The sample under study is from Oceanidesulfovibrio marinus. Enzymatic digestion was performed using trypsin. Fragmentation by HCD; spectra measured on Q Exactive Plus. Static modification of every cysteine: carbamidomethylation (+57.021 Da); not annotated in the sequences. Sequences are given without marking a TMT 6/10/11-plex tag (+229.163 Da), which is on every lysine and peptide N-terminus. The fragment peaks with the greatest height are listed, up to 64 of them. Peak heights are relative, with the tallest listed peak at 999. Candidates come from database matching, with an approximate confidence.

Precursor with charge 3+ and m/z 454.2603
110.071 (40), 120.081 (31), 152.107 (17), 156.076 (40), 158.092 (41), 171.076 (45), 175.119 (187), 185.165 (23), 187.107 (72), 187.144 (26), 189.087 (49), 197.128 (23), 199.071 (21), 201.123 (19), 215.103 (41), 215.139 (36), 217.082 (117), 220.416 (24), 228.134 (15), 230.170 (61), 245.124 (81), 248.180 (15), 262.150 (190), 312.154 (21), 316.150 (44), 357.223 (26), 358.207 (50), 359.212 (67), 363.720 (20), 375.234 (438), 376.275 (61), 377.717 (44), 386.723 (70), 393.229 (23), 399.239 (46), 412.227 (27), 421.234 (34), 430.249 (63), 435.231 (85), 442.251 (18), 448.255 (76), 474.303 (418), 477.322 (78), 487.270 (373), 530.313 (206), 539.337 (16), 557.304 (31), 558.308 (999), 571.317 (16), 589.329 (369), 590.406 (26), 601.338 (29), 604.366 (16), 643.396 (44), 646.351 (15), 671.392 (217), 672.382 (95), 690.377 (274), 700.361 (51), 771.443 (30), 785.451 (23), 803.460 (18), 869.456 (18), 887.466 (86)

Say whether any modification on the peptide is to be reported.
No, none.

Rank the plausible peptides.
* EAGALTDVLSR: 99%

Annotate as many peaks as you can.
y1-NH3 (158.092) | y1 (175.119) | internal-DV-CO (187.107) | internal-LT-CO (187.144) | internal-TD-CO (189.087) | internal-LT-H2O (197.128) | internal-TD-H2O (199.071) | internal-LS (201.123) | internal-DV (215.103) | internal-LT (215.139) | internal-TD (217.082) | tag ion (230.170) | y2-NH3 (245.124) | y2 (262.150) | internal-TDV (316.150) | y3-H2O (357.223) | y3-NH3 (358.207) | b1 (359.212) | y3 (375.234) | y7-H2O(2+) (393.229) | b2 (430.249) | precursor-H2O(3+) (448.255) | y4 (474.303) | b3 (487.270) | a4 (530.313) | b4 (558.308) | y5-H2O (571.317) | y5 (589.329) | a5 (643.396) | b5 (671.392) | y6 (690.377) | y7-H2O (785.451) | y7 (803.460) | b7-H2O (869.456) | b7 (887.466)

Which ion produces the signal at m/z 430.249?
The ion at m/z 430.249 is b2, corresponding to the first 2 residues (EA), charge 1+.

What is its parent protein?
Triosephosphate isomerase (tpiA, A0ABX6NBZ8), residues 136 to 146.